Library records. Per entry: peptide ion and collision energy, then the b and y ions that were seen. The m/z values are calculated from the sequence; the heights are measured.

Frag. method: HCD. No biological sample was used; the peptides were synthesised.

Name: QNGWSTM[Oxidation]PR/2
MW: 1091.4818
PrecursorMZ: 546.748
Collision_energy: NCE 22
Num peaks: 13
243.109 18 b2
272.172 31 y2
300.130 6 b3
397.187 6 y6^2+
419.207 15 y3
425.697 4 y7^2+
486.210 7 b4
520.255 36 y4
607.287 100 y5
793.366 12 y6
821.325 1 b7
850.388 31 y7
964.431 4 y8

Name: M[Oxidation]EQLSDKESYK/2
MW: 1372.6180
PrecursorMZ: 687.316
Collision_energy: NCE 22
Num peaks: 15
147.113 12 y1
277.085 27 b2
310.176 16 y2
397.208 50 y3
405.144 70 b3
518.228 50 b4
549.277 58 y9^2+
654.346 92 y5
720.287 49 b6
769.373 14 y6
856.405 100 y7
969.489 79 y8
977.424 58 b8
1097.547 29 y9
1227.520 26 b10

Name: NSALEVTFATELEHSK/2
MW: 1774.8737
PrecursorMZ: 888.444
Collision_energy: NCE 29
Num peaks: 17
147.113 19 y1
202.082 50 b2
234.145 6 y2
273.119 88 b3
371.204 31 y3
386.203 31 b4
500.246 12 y4
515.246 31 b5
613.330 12 y5
614.314 19 b6
843.421 31 y7
914.458 44 y8
1061.526 44 y9
1162.574 100 y10
1261.642 44 y11
1390.685 56 y12
1503.769 25 y13

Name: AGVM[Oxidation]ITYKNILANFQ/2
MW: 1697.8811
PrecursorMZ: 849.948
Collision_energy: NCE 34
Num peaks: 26
129.066 2 b2
147.076 93 y1
228.134 50 b3
294.145 100 y2
375.170 70 b4
408.188 8 y3
440.733 3 b8^2+
479.225 6 y4
488.254 17 b5
497.755 11 b9^2+
554.297 8 b10^2+
589.301 14 b6
610.839 2 b11^2+
646.358 2 b12^2+
752.365 13 b7
776.913 3 b14^2+
880.460 15 b8
947.531 7 y8
994.503 24 b9
1107.587 26 b10
1110.594 5 y9
1211.642 8 y10
1220.671 9 b11
1291.708 9 b12
1324.726 4 y11
1405.751 7 b13

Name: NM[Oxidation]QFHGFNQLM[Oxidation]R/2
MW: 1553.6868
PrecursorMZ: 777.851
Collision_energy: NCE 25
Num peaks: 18
175.119 34 y1
262.086 31 b2
390.144 26 b3
509.748 14 y8^2+
537.213 31 b4
563.297 14 y4
647.311 49 y10^2+
674.271 54 b5
677.340 26 y5
720.829 37 y11^2+
731.293 14 b6
824.408 23 y6
878.361 14 b7
881.430 100 y7
992.404 11 b8
1018.489 89 y8
1165.557 43 y9
1293.616 26 y10

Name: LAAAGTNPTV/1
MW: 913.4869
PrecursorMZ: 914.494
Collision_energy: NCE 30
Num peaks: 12
185.128 9 b2
219.134 13 y2
256.166 21 b3
316.187 100 y3
327.203 15 b4
384.224 6 b5
430.230 35 y4
485.272 14 b6
588.299 6 y6
599.315 30 b7
659.336 13 y7
730.373 7 y8

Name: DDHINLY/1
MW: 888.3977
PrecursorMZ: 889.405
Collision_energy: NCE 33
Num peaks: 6
295.165 2 y2
368.120 100 b3
481.204 25 b4
595.247 32 b5
659.351 3 y5
708.331 11 b6